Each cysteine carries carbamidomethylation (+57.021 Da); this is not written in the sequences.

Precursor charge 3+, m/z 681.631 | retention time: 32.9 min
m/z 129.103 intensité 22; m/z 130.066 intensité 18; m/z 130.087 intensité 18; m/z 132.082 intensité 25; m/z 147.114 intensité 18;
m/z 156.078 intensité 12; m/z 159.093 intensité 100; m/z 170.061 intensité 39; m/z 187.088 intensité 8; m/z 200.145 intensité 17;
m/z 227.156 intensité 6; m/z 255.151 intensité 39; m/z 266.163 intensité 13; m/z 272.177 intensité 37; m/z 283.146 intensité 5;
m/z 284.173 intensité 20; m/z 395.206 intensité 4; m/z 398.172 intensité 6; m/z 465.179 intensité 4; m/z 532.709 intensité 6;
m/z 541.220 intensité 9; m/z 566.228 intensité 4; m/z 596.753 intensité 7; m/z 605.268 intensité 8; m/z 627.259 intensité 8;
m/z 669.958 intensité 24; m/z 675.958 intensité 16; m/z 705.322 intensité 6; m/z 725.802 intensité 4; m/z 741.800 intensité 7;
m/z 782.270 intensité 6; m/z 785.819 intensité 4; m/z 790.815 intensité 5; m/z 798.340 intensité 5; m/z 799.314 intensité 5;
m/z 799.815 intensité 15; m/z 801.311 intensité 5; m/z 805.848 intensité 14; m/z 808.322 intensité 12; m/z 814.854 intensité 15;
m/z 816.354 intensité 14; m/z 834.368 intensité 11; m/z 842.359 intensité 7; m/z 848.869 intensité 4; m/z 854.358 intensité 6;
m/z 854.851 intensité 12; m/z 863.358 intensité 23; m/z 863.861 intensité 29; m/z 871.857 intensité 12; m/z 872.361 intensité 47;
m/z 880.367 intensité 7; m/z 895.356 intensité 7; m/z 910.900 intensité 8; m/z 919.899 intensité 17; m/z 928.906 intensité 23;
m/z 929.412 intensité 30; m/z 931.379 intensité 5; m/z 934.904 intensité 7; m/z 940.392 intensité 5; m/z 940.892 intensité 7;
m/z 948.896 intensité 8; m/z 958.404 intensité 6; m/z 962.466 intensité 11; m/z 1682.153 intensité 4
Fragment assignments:
  147.114 y1 +K
  284.173 y2 +H
  705.322 y5 +EYE
  834.368 y6 +E
  962.466 y7 +K
  872.361 y14^2
  928.906 y15^2 +L
  782.270 b6
  895.356 b7 +L
  605.268 b10^2 +ADK
  880.367 b14^2
  948.896 b15^2 +H
  129.103 y1-H2O
  130.087 y1-NH3
  266.163 y2-H2O
  395.206 y3-H2O
  816.354 y6-H2O
  863.358 y14-H2O^2
  863.861 y14-NH3^2
  919.899 y15-H2O^2
  596.753 b10-NH3^2
  725.802 b12-NH3^2
  871.857 b14-NH3^2
  940.392 b15-NH3^2
  272.177 a2
  675.958 precursor-NH3^3
  159.093 W immonium
  929.412 y15^2 M+1
  940.892 b15-NH3^2 M+1
Likeliest peptide: WLDSNQLADKEEYEHK + a calcium ion in place of two protons (+37.947 Da) (site open)
Estimated probability: 0.90

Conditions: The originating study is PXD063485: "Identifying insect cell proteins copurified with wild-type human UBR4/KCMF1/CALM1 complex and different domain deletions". organism=Trichoplusia ni. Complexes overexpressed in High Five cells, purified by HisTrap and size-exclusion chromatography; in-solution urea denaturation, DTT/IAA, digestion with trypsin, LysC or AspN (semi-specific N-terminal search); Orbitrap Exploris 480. Conditions of this sample: strain: High Five cells; material: purified recombinant human UBR4/KCMF1/CALM1 complex with copurified insect proteins; extract: HisTrap affinity and size-exclusion purification. Digestion of the proteins employed trypsin. Spectra from Orbitrap Exploris 480, fragmentation method HCD.